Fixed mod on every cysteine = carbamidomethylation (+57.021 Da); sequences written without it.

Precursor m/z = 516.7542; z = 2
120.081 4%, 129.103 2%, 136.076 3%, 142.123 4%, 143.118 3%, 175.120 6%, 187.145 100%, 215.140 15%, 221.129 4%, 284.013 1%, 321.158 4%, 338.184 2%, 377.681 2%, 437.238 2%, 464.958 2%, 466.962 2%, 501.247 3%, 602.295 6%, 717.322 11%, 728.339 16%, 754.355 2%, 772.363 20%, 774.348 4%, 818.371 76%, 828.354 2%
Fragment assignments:
m/z 136.076: Y immonium
m/z 175.120: y1
m/z 187.145: a2
m/z 215.140: b2
m/z 321.158: y2-NH3
m/z 338.184: y2
m/z 501.247: y3
m/z 717.322: y5
m/z 818.371: y6
Proposed peptides:
#1 TITQ[Deamidated]SYYR [99%]
Formula: C46H69N11O16 | Error: +1.4 ppm | Bonds covered: 5 of 7

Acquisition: Biological source: Homo sapiens. Peptides were generated by digestion with trypsin. These are HCD spectra.